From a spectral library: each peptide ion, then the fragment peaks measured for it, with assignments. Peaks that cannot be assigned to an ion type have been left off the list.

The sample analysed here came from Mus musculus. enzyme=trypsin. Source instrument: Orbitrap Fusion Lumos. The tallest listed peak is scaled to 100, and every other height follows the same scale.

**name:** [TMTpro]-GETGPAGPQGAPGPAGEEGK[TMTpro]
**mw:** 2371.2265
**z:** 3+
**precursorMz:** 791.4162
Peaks
1156.590 (27) (b10)
1145.610 (70) (y9)
991.536 (21) (y7)
894.482 (11) (y6)
874.458 (78) (b7)
823.447 (26) (y5)
817.436 (44) (b6)
789.441 (17) (a6)
649.347 (39) (b4)
637.384 (21) (y3)
592.326 (18) (b3)
508.340 (33) (y2)
491.278 (17) (b2)
451.319 (100) (y1)
305.214 (74) (cleaved tag)
283.139 (24) (internal GPQ)
226.118 (24) (internal PQ)
155.081 (17) (internal GP)
$$$$
Reliability: very high

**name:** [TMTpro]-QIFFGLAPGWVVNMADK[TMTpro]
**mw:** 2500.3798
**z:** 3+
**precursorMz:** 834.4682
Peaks
1235.711 (10) (b9)
1081.636 (72) (b7)
1010.599 (55) (b6)
982.604 (15) (a6)
981.534 (14) (y6)
897.515 (100) (b5)
882.467 (24) (y5)
840.494 (28) (b4)
768.424 (18) (y4)
693.427 (51) (b3)
637.384 (33) (y3)
566.347 (29) (y2)
546.357 (43) (b2)
451.320 (98) (y1)
440.229 (22) (internal PGWV)
433.273 (35) (b1)
341.161 (44) (internal PGW)
305.214 (27) (cleaved tag)
159.091 (49) (immonium W)
155.081 (20) (internal PG)
120.080 (32) (immonium F)
$$$$
Reliability: very high

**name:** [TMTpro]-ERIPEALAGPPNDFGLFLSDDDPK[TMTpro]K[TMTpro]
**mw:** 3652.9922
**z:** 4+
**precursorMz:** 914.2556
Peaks
1868.975 (21) (b15)
1811.957 (10) (b14)
1664.891 (33) (b13)
1338.771 (11) (b10)
1241.715 (100) (b9)
1213.720 (27) (a9)
1184.693 (22) (b8)
1156.696 (26) (a8)
1113.657 (19) (b7)
1095.698 (7) (y4)
1085.662 (30) (a7)
1000.573 (23) (b6)
980.673 (76) (y3)
929.535 (27) (b5)
686.414 (15) (b3-17)
590.356 (5) (b2)
451.319 (30) (y1)
424.182 (19) (internal PPND)
327.129 (7) (internal PND)
309.155 (6) (internal PPN)
305.214 (12) (cleaved tag)
227.102 (5) (internal PE)
212.102 (7) (internal PN)
155.081 (6) (internal GP)
120.080 (12) (immonium F)
$$$$
Reliability: very high

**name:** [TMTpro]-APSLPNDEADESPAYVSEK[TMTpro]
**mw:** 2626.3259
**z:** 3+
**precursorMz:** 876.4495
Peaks
1097.613 (22) (y7)
1000.558 (7) (y6)
929.524 (13) (y5)
884.514 (5) (b6)
766.461 (27) (y4)
673.419 (100) (b4)
667.394 (70) (y3)
655.409 (23) (b4-18)
645.425 (29) (a4)
642.236 (10) (internal PNDEAD)
580.362 (12) (y2)
560.335 (42) (b3)
542.325 (10) (b3-18)
527.209 (5) (internal PNDEA)
456.172 (15) (internal PNDE)
451.319 (46) (y1)
376.251 (68) (b1)
348.256 (11) (a1)
332.160 (19) (internal PAY)
327.129 (36) (internal PND)
316.113 (5) (internal DEA)
305.214 (24) (cleaved tag)
256.128 (11) (internal SPA)
245.076 (8) (internal DE)
212.102 (16) (internal PN)
185.091 (7) (internal PS)
169.097 (23) (internal PA)
141.102 (10) (internal PA-28)
136.075 (14) (immonium Y)
$$$$
Reliability: very high